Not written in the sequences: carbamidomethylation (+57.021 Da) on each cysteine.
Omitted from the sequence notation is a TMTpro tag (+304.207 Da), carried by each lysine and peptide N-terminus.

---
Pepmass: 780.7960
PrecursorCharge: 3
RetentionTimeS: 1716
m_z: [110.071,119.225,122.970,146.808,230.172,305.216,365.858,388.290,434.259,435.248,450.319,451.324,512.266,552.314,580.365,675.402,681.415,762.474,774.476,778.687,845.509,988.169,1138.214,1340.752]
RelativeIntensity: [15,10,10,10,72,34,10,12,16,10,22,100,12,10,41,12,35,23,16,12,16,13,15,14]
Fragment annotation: y1 (451.32) | y2 (580.37) | tag ion (305.22) | b4 (774.48) | b1 (434.26) | b5 (845.51) | b3 (675.40)
Proposed sequence: ELQVAPKEEQEK (prob. 0.99)
Modifications: only the fixed ones | Precursor mass error: +6.1 ppm | Explained intensity: 44% | Bonds covered: 6 of 11 | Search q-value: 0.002 | Protein match: Synaptotagmin-5 (Syt5, Q9R0N5) | Residues the ladder does not order: L2-Q3, P6-Q10

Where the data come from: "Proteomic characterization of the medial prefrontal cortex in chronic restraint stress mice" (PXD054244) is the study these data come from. The sample under study is from Mus musculus. Recorded for this sample: material: medial prefrontal cortex. The protease here was trypsin. MS instrument: Orbitrap Fusion Lumos.